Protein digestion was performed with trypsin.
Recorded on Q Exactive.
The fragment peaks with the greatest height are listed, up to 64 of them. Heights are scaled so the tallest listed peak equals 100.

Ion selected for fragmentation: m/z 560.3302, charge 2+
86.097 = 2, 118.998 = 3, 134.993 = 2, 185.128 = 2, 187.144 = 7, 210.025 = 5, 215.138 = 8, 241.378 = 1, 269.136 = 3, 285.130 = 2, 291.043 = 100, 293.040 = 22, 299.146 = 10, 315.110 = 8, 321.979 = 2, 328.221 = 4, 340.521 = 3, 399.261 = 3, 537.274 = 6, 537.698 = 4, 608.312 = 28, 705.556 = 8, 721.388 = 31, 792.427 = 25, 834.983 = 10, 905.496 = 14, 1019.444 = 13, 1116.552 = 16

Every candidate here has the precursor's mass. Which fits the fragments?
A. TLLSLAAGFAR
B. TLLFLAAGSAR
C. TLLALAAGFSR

C. b and y ions matched to peaks: 3 for A, 3 for B and 7 for C.

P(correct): 0.99
Assignments:
y7 721.388
y6 608.312
y8 792.427
b2 215.138
a2 187.144
y5 537.274
b3 328.221
b4 399.261
imm(L/I) 86.097